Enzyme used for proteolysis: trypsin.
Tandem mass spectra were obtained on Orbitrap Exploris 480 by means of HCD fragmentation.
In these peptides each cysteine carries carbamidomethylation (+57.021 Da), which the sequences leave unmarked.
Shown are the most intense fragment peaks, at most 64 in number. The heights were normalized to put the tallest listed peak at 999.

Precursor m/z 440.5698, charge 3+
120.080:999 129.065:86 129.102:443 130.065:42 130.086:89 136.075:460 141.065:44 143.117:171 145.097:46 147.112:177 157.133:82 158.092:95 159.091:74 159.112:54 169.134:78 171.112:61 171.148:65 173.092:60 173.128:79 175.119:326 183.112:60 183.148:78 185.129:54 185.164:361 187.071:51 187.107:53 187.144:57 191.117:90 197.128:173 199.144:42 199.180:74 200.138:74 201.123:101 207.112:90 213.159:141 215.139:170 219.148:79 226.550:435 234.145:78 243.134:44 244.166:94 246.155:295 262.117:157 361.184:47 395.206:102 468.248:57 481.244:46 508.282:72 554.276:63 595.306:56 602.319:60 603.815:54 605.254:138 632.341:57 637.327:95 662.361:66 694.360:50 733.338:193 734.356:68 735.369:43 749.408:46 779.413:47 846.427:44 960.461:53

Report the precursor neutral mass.
Applying (m/z − 1.00728) × 3 yields 1318.688 Da.

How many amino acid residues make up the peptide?
The peptide is 11 residues long.

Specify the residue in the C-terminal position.
It is arginine (R).

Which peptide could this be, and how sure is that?
* IVFNIKEDDAR | 0.99

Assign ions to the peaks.
175.119 = y1, 246.155 = y2, 361.184 = y3, 605.254 = y5, 733.338 = y6, 846.427 = y7, 960.461 = y8, 554.276 = y9++, 603.815 = y10++, 213.159 = b2, 158.092 = y1-NH3, 595.306 = y10-NH3++, 185.164 = a2, 120.080 = F immonium